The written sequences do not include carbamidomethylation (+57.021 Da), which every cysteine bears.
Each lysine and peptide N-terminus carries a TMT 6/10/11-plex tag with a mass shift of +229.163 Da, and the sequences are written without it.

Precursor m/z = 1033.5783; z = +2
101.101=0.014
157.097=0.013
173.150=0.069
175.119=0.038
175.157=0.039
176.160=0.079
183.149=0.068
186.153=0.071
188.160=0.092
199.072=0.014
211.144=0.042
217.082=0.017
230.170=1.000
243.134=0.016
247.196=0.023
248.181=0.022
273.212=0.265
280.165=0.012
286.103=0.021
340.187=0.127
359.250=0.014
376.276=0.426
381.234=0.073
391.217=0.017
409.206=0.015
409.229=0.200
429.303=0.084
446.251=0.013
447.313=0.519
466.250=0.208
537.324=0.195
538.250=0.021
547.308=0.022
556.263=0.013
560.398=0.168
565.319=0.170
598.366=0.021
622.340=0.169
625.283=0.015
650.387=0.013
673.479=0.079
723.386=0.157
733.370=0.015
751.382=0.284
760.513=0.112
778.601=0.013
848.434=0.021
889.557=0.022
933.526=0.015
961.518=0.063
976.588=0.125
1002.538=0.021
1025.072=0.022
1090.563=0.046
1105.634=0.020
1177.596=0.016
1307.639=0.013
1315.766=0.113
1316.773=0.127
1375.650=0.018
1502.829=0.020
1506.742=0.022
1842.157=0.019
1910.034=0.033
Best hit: no confident match
Precursor neutral mass: 2065.142 Da

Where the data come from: The sample material stems from Mus musculus. The peptides come from proteins digested with trypsin. Recorded with HCD fragmentation (instrument: Q Exactive).